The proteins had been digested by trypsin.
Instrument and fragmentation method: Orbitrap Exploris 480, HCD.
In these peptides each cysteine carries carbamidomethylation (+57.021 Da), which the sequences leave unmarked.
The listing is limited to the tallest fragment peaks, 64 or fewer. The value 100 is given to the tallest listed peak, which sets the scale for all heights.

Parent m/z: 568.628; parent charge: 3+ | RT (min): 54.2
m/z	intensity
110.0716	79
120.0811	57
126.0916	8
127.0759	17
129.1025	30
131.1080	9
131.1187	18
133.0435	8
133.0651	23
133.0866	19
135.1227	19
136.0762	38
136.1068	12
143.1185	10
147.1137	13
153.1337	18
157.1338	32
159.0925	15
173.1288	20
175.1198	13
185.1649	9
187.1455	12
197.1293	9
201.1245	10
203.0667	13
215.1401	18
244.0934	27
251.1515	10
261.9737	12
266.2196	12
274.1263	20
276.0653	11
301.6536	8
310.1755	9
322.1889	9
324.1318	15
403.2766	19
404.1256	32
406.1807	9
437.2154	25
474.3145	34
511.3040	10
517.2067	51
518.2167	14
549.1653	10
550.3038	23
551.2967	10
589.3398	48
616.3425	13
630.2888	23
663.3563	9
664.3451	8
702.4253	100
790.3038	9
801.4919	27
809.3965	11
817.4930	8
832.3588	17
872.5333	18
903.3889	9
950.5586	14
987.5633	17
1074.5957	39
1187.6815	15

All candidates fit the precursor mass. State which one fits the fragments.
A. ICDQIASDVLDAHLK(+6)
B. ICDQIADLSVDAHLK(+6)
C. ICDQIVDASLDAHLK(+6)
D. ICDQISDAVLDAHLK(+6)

Result: D, ICDQISDAVLDAHLK(+6).

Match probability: 0.99
Peak assignments:
m/z 110.0716: immonium H
m/z 133.0435: immonium C(cam)
m/z 135.1227: y1-H2O
m/z 136.1068: y1-NH3
m/z 153.1337: y1
m/z 173.1288: int(IS-CO)
m/z 201.1245: int(IS)
m/z 203.0667: int(SD)
m/z 244.0934: int(DQ)
m/z 251.1515: int(HL)
m/z 266.2196: y2
m/z 274.1263: b2
m/z 276.0653: int(CD)
m/z 322.1889: int(AHL)
m/z 324.1318: int(DAH)
m/z 403.2766: y3
m/z 404.1256: int(CDQ)
m/z 437.2154: int(LDAH)
m/z 474.3145: y4
m/z 517.2067: b4
m/z 589.3398: y5
m/z 630.2888: b5
m/z 702.4253: y6
m/z 801.4919: y7
m/z 832.3588: b7
m/z 872.5333: y8
m/z 903.3889: b8
m/z 987.5633: y9
m/z 1074.5957: y10
m/z 1187.6815: y11